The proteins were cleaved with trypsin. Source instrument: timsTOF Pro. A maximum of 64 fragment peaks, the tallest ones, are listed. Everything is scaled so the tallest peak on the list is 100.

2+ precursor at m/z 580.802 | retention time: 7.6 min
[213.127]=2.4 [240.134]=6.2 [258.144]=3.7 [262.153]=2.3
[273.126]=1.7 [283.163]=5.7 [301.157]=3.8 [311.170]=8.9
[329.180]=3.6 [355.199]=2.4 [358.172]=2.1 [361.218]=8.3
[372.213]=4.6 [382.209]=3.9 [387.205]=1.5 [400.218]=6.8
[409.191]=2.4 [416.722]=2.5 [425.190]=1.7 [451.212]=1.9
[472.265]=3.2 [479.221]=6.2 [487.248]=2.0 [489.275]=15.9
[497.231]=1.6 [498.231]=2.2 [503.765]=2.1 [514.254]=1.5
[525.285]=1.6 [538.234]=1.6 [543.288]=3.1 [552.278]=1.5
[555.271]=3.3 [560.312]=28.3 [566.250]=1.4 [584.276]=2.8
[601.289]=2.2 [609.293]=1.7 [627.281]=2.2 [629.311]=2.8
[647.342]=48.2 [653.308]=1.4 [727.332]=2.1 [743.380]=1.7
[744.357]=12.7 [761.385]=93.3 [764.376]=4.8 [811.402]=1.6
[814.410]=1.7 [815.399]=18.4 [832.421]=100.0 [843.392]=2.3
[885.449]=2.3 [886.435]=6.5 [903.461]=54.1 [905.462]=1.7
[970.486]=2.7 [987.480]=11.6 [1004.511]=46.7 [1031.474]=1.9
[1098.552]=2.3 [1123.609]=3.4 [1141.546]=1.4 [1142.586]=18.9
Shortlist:
- GVTAANSAQVSR (confidence 99%)
Chemical formula: C46H81N17O18; Calculated monoisotopic mass: 1159.5945 Da; Explained intensity: 82%; Bonds covered: 9 of 11; Source protein: Methyl-accepting chemotaxis protein McpR, putative (CC_2810, Q9A4M0); Protein's organism: Caulobacter vibrioides; Residues whose order the peaks leave open: G1-V2, S11-R12
Interpreted peaks: b(3)-H2O = 240.134; b(3) = 258.144; y(2) = 262.153; b(4)-H2O = 311.170; b(4) = 329.180; internal TAAN = 358.172; y(3) = 361.218; b(5)-H2O = 382.209; b(5) = 400.218; y(8)++ = 416.722; y(4) = 489.275; b(6)-NH3 = 497.231; b(6) = 514.254; y(5)-NH3 = 543.288; y(5) = 560.312; b(7) = 601.289; y(6) = 647.342; y(7)-H2O = 743.380; y(7)-NH3 = 744.357; y(7) = 761.385; y(8)-H2O = 814.410; y(8)-NH3 = 815.399; y(8) = 832.421; y(9)-H2O = 885.449; y(9)-NH3 = 886.435; y(9) = 903.461; y(10)-NH3 = 987.480; y(10) = 1004.511